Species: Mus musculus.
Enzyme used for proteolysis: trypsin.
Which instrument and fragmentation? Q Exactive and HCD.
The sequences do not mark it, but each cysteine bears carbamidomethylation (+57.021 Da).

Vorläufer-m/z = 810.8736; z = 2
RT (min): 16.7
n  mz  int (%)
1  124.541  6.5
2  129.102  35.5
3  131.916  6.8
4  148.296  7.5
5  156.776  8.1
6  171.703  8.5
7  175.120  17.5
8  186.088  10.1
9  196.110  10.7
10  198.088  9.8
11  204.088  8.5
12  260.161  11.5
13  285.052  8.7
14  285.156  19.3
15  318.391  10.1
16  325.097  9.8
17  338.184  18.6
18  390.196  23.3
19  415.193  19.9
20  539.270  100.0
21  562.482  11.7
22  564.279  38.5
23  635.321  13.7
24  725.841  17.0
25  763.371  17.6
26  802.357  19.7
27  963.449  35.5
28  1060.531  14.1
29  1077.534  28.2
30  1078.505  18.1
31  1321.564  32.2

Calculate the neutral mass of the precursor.
1619.733 Da, from (m/z − 1.00728) × 2.

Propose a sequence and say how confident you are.
NGKDQDAEQAPEYR
Estimated probability: 0.99
Also possible: none in contention

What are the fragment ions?
y1 = 175.120, y2 = 338.184, b4 = 415.193, y4 = 564.279, y5 = 635.321, y6 = 763.371, precursor-NH3²⁺ = 802.357, y8 = 963.449, y11 = 1321.564

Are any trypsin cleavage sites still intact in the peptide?
After K3; 1 in total.

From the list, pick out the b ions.
b4.

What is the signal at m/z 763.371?
m/z 763.371 is labelled y6, which refers to the last 6 residues (QAPEYR), charge 1+.